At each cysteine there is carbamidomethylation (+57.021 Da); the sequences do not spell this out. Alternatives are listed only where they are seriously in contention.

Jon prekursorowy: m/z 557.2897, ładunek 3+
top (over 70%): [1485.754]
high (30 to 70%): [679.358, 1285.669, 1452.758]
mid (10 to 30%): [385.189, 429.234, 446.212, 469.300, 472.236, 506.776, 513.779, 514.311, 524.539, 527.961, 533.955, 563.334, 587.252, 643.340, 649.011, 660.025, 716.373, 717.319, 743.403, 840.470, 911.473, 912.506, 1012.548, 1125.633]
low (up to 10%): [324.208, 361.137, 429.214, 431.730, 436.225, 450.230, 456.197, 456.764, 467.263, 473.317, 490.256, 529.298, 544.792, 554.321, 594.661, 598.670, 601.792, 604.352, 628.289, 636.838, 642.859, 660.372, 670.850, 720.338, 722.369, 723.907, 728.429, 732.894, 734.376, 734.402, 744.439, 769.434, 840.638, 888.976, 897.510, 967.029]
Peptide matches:
* AIEACITAIEEHKGK, 0.90
Modifications: only the fixed ones | Chemical formula: C71H120N20O24S | Calculated monoisotopic mass: 1668.8505 Da | Backbone bonds with an ion: 6 of 14 | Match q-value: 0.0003
Peak labels:
y4 469.300
y7 +IEE 840.470
y9 +TA 1012.548
y9²⁺ 506.776
y10 +I 1125.633
y11 +C 1285.669
y11²⁺ 643.340
y13 +EA 1485.754
y10-H2O²⁺ 554.321
y13-H2O²⁺ 734.376
internal ACIT 446.212

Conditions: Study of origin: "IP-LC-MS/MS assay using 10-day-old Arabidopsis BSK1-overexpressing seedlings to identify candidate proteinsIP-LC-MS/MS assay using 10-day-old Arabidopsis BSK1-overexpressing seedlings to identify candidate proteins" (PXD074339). The sample was taken from Arabidopsis thaliana. Sample conditions: material: seedlings; time: 10 days; extract: anti-GFP immunoprecipitation. The proteins were cleaved with trypsin. Spectra from timsTOF Pro, fragmentation method CID.